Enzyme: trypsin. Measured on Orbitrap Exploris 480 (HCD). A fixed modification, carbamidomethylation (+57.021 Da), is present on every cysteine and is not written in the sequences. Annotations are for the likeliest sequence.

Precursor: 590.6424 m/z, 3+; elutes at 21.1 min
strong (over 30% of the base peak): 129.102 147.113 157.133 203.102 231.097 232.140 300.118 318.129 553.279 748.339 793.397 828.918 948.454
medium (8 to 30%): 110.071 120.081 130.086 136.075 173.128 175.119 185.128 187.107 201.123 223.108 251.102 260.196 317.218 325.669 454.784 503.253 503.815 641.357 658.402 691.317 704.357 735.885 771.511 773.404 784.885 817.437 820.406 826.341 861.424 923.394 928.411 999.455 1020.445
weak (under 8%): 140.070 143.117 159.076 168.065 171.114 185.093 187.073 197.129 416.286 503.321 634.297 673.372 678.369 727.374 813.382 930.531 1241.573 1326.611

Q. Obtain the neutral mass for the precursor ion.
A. Subtract 1.00728 from the m/z and multiply the result by 3: 1768.905 Da.

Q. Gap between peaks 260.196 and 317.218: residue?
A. They sit 57.022 apart, and that matches glycine (G) (residue mass 57.021).

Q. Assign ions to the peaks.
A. 147.113 y1 +K, 260.196 y2 +I, 317.218 y3 +G, 416.286 y4 +V, 735.885 y13++, 793.397 y14++ +D, 828.918 y15++ +A, 185.128 b2 +LA, 129.102 y1-H2O, 130.086 y1-NH3, 641.357 y6-NH3, 727.374 y13-NH3++, 784.885 y14-NH3++, 820.406 y15-NH3++, 157.133 a2

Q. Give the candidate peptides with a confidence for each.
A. LADLRGQNEDQNVGIK
Estimated probability: 0.99